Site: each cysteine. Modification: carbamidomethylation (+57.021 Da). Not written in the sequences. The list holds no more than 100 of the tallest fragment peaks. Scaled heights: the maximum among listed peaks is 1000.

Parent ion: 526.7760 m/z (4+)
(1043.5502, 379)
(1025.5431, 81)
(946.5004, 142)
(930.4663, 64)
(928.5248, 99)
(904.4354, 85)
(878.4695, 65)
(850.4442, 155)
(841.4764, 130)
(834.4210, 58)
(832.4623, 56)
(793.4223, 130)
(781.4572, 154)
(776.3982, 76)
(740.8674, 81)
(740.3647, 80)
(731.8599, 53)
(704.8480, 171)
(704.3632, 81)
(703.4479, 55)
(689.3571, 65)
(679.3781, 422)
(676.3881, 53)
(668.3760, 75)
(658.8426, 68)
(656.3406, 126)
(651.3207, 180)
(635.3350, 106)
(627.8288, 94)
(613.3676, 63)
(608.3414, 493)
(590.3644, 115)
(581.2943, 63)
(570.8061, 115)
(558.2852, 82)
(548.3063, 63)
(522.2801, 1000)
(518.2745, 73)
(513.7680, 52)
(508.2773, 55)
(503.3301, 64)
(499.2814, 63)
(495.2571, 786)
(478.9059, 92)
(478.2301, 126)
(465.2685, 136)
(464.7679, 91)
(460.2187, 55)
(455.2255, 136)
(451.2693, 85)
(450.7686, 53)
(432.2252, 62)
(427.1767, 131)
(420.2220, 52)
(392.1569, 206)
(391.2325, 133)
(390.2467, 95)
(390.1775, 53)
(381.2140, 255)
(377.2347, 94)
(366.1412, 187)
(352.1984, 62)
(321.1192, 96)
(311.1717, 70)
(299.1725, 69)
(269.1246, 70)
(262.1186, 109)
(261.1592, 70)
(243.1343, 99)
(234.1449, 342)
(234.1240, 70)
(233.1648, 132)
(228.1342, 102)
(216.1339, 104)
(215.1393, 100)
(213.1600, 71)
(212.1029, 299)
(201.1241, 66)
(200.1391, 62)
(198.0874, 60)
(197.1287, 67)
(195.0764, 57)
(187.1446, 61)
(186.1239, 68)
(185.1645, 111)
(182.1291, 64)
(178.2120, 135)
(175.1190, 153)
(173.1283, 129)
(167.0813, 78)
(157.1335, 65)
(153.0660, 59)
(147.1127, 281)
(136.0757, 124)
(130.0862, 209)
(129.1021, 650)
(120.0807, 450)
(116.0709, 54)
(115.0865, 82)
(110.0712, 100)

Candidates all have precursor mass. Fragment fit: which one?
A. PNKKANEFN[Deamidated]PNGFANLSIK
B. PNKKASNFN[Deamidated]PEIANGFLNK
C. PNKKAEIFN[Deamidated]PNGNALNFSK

Chosen: C (PNKKAEIFN[Deamidated]PNGNALNFSK). Looking at matched b and y ions, we get 2 for A, 3 for B and 20 for C.

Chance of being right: 0.98
Assigned peaks: 120.0807 = imm F | 129.1021 = y1-H2O | 130.0862 = y1-NH3 | 147.1127 = y1 | 195.0764 = b2-NH3 | 200.1391 = KA internal | 212.1029 = b2 | 215.1393 = EI-CO internal | 216.1339 = y2-H2O | 228.1342 = LN internal | 234.1240 = NF-CO internal | 234.1449 = y2 | 243.1343 = EI internal | 261.1592 = b7+++ | 262.1186 = NF internal | 269.1246 = PNG internal | 299.1725 = NAL internal | 381.2140 = y3 | 391.2325 = b7++ | 451.2693 = b4-NH3 | 464.7679 = b8++ | 478.2301 = y4-NH3 | 495.2571 = y4 | 513.7680 = b9-NH3++ | 522.2801 = b9++ | 570.8061 = b10++ | 608.3414 = y5 | 627.8288 = b11++ | 656.3406 = b12++ | 668.3760 = b6 | 679.3781 = y6 | 704.8480 = b13-NH3++ | 740.3647 = b14-NH3++ | 740.8674 = b14-NH3++ M+1 | 776.3982 = y7-NH3 | 781.4572 = b7 | 793.4223 = y7 | 850.4442 = y8 | 928.5248 = b8 | 1025.5431 = b9-H2O | 1043.5502 = b9